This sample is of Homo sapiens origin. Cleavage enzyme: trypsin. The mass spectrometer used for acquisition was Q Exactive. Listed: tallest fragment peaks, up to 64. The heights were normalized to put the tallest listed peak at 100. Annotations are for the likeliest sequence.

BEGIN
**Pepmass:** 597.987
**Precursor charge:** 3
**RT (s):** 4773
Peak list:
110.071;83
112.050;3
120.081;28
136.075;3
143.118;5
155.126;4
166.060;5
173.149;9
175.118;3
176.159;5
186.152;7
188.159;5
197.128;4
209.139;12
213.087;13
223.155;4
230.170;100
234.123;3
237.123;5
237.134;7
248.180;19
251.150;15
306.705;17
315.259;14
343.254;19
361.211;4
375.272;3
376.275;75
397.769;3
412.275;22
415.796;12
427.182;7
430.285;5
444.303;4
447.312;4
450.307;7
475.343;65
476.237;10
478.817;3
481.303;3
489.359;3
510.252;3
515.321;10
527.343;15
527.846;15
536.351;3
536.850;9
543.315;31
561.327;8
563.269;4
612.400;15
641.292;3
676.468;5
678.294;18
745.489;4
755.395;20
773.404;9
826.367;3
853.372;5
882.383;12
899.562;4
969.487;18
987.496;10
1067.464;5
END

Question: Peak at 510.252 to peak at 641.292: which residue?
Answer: The peaks are 131.040 apart, matching methionine (M) with residue mass 131.040.

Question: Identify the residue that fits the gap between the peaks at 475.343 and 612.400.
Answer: The residue mass of histidine (H) is 137.059, which matches the gap of 137.057.

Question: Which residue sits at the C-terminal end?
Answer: That is lysine (K).

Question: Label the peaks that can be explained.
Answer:
376.275 y1
475.343 y2
612.400 y3
306.705 y3^2
343.254 b1
510.252 b2
641.292 b3
853.372 b5
1067.464 b7
412.275 b2-H3PO4
543.315 b3-H3PO4
755.395 b5-H3PO4
969.487 b7-H3PO4
315.259 a1
209.139 int. HV-CO
213.087 int. PD
223.155 int. LH-CO
237.134 int. HV
251.150 int. LH
427.182 int. PDVD
110.071 imm(H)
230.170 cleaved tag

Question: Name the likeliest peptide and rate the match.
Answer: [TMT6plex]-IS[Phospho]MPDVDLHVK[TMT6plex]
Posterior probability: 0.99

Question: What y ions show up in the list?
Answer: y1, y2 and y3.